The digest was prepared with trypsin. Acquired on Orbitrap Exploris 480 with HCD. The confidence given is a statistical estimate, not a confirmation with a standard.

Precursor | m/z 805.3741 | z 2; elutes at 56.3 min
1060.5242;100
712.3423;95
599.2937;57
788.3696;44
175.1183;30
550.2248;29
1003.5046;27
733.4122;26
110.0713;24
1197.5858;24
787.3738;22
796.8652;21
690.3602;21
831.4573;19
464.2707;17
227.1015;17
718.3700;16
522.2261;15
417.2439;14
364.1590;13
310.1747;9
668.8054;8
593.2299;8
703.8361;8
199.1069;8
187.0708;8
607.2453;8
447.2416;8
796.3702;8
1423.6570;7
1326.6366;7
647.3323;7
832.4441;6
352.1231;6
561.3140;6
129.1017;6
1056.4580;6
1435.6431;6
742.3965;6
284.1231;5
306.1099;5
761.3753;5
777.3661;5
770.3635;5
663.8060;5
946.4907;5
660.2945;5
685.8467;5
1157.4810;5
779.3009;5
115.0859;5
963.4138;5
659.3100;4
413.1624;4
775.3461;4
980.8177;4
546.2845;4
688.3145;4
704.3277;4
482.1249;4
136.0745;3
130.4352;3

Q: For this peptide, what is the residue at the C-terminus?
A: Arginine, i.e. R.

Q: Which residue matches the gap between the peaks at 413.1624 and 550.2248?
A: The difference is 137.0624, which corresponds to histidine (H), residue mass 137.0589.

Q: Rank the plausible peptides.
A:
1. GEPEHGGDIATELER | 0.99

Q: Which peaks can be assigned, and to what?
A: imm(H) 110.0713, y1 175.1183, b2 187.0708, int. EP-CO 199.1069, int. EP 227.1015, b3 284.1231, int. PEH 364.1590, b4 413.1624, y3 417.2439, a5 522.2261, y4 546.2845, b5 550.2248, int. PEHGGD 593.2299, y11²⁺ 599.2937, b6 607.2453, y5 647.3323, y13-NH3²⁺ 703.8361, y13²⁺ 712.3423, y6 718.3700, b8 779.3009, parent-H2O²⁺ 796.3702, parent-NH3²⁺ 796.8652, y7 831.4573, y8 946.4907, b10 963.4138, y9 1003.5046, y10 1060.5242, y11 1197.5858, y12 1326.6366, b14 1435.6431

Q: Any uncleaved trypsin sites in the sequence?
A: No.

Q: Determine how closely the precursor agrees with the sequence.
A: Theory gives m/z 805.3763; the error is then -2.7 ppm.